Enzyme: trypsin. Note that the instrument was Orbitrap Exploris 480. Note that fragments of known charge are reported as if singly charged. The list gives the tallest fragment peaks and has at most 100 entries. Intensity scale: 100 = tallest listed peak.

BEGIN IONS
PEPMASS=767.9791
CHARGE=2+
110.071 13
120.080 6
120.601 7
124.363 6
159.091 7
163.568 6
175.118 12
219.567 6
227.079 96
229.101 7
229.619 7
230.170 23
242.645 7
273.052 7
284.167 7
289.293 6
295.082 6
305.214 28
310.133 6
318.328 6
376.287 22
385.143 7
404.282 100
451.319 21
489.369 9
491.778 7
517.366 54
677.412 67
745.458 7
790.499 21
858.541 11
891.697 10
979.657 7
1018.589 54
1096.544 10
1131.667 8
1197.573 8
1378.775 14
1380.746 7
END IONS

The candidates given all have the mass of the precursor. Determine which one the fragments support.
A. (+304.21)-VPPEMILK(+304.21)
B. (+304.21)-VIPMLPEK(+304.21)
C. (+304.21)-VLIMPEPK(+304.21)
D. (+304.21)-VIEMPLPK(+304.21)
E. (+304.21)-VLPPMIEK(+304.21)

B - (+304.21)-VIPMLPEK(+304.21). Matches (b and y ions) = 3 for A, 9 for B, 7 for C, 5 for D and 5 for E.

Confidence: 0.98
Fragment annotation:
| m/z | ion |
|---|---|
| 229.10 | internal PM |
| 305.21 | intact tag |
| 376.29 | a(1) |
| 404.28 | b(1) |
| 451.32 | y(1) |
| 489.37 | a(2) |
| 517.37 | b(2) |
| 677.41 | y(3) |
| 745.46 | b(4) |
| 790.50 | y(4) |
| 858.54 | b(5) |
| 1018.59 | y(6) |
| 1131.67 | y(7) |